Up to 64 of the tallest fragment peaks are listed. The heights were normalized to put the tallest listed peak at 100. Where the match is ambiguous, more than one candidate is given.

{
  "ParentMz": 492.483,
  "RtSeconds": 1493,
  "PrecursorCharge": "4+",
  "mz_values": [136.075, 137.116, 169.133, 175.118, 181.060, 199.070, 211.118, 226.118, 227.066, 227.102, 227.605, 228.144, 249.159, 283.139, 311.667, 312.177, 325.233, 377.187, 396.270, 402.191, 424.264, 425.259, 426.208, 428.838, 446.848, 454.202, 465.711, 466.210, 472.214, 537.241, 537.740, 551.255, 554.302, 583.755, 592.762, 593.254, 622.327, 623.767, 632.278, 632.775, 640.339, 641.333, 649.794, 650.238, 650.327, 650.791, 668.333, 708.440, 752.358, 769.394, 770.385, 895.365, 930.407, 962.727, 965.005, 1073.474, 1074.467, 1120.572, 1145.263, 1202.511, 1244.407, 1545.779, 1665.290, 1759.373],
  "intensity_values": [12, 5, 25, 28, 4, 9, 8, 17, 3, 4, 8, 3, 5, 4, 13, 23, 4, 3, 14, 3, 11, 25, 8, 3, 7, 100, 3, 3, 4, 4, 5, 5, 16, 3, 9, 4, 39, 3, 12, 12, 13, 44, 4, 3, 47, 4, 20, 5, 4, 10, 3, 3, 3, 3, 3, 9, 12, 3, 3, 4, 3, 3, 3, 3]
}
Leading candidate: EDARPVPQGSC[Carbamidomethyl]Q[Deamidated]SELHR
Probability correct: 70%
Close rivals: EDARPVPQ[Deamidated]GSC[Carbamidomethyl]QSELHR [15%]; EDARPVPQGSC[Carbamidomethyl]QSELHR with an M+1 precursor [15%]
Source protein: Insulin-like growth factor-binding protein 4 (IGFBP4, P22692)
Location: 164-180
Measured neutral mass: 1965.903 Da
Fragment ions, taking the likeliest candidate:
ion	m/z
y1	175.118
int PQ	226.118
b2-H2O	227.066
b4-H2O++	227.605
int AR	228.144
int PQG	283.139
y2	312.177
int ARPV	424.264
y3	425.259
b4-H2O	454.202
y7++	465.711
y7++ isotope	466.210
b4	472.214
y9++	537.740
b5-H2O	551.255
y4	554.302
y10-H2O++	592.762
y10-NH3++	593.254
a6	640.339
y5	641.333
b6-H2O	650.327
b6	668.333
y6-H2O	752.358
y6	770.385
y7	930.407
y9	1074.467
y10	1202.511

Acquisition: The specimen is from Homo sapiens. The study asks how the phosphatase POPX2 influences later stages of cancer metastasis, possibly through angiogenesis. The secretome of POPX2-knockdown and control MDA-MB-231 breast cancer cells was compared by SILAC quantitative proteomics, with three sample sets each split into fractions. Experimental condition: strain: MDA-MB-231; material: conditioned medium (secretome); method: SILAC, Q Exactive. Enzymatic digestion was performed using trypsin. Acquired with HCD fragmentation.